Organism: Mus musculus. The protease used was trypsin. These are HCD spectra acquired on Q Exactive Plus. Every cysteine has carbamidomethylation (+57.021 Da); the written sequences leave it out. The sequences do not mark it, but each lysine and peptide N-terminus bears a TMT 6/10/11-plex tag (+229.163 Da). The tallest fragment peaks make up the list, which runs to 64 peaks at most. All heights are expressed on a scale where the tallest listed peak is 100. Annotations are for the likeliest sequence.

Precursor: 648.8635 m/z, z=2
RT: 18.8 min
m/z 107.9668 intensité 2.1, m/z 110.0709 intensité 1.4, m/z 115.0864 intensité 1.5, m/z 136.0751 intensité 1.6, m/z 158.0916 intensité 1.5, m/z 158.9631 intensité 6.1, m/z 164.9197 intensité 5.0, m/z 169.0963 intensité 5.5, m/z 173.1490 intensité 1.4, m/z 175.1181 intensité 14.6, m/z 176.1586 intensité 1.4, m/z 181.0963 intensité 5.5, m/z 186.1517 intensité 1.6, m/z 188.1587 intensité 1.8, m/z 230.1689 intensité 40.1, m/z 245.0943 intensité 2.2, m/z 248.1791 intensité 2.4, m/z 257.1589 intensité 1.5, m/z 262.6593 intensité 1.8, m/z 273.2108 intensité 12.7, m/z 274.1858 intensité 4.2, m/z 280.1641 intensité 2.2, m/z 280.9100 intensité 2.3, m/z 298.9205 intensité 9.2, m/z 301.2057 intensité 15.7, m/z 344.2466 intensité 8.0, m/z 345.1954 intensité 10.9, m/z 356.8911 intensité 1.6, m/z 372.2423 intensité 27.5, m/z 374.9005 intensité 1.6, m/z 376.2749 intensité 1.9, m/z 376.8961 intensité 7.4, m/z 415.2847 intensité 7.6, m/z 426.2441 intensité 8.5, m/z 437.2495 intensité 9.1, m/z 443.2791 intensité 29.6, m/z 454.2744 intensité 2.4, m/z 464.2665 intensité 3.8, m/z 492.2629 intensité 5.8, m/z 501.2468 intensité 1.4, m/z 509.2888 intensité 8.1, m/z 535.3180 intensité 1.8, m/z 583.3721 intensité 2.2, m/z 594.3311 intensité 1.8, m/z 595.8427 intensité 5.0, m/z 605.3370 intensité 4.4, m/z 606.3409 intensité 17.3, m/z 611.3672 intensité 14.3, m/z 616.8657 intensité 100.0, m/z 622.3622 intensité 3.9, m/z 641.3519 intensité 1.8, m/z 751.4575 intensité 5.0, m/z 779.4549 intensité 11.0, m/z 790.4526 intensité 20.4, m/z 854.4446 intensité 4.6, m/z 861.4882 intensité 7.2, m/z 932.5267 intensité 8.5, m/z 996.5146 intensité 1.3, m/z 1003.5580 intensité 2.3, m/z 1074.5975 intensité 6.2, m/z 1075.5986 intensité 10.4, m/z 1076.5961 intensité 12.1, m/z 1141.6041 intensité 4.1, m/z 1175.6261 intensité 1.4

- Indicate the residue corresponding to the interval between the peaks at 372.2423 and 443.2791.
  Gap: 71.0368 | Match: alanine (A) | Residue mass: 71.0371

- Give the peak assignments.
  175.1181 is y1+ | 274.1858 is y2+ | 854.4446 is y8+ | 996.5146 is y10+ | 301.2057 is b1+ | 372.2423 is b2+ | 443.2791 is b3+ | 611.3672 is b5+ | 779.4549 is b7+ | 158.0916 is y1-NH3+ | 257.1589 is y2-NH3+ | 454.2744 is y4-CH4SO+ | 501.2468 is y4-NH3+ | 622.3622 is y6-CH4SO+ | 790.4526 is y8-CH4SO+ | 861.4882 is y9-CH4SO+ | 932.5267 is y10-CH4SO+ | 273.2108 is a1+ | 344.2466 is a2+ | 415.2847 is a3+ | 583.3721 is a5+ | 751.4575 is a7+ | 616.8657 is parent-CH4SO++ | 230.1689 is cleaved tag

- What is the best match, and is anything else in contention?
  AAAPAPAPM[Oxidation]VR
Match confidence: very strong